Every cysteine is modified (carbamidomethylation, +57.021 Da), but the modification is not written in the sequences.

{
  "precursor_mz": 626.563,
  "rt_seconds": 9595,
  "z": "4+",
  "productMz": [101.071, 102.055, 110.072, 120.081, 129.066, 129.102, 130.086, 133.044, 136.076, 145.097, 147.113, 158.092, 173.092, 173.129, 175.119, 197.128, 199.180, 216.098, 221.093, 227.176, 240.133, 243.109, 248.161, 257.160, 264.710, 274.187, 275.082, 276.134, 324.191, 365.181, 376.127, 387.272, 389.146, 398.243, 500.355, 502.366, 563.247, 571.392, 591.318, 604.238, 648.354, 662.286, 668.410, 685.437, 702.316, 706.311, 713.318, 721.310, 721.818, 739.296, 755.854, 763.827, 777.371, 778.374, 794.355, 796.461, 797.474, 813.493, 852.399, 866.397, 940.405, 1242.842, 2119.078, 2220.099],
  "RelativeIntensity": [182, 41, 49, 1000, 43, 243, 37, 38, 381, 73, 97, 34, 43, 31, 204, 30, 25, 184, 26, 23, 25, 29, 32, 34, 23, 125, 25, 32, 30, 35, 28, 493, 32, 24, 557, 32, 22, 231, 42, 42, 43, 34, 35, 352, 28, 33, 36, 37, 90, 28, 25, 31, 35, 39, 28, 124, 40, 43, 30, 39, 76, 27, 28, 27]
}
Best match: TNCDLYEKLGEYGFQNAILVR (99%)
Intensity explained: 73%
Cleavages seen: 10 of 20
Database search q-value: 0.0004
Protein's organism: Mus musculus
What each peak is: 175.119 = y1, 274.187 = y2, 387.272 = y3, 500.355 = y4, 571.392 = y5, 685.437 = y6, 813.493 = y7, 216.098 = b2, 376.127 = b3, 604.238 = b5, 158.092 = y1-NH3, 257.160 = y2-NH3, 668.410 = y6-NH3, 796.461 = y7-NH3, 763.827 = b13-NH3^2, 199.180 = internal-IL-CO, 221.093 = internal-YG, 227.176 = internal-IL, 243.109 = internal-QN, 275.082 = internal-NC, 276.134 = internal-FQ, 389.146 = internal-CDL, 101.071 = immonium Q, 102.055 = immonium E, 120.081 = immonium F, 133.044 = immonium C(cam), 136.076 = immonium Y

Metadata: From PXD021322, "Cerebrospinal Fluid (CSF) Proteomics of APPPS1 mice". Species sampled: Mus musculus. Cleavage enzyme: trypsin. MS/MS on Q Exactive, fragmentation by HCD.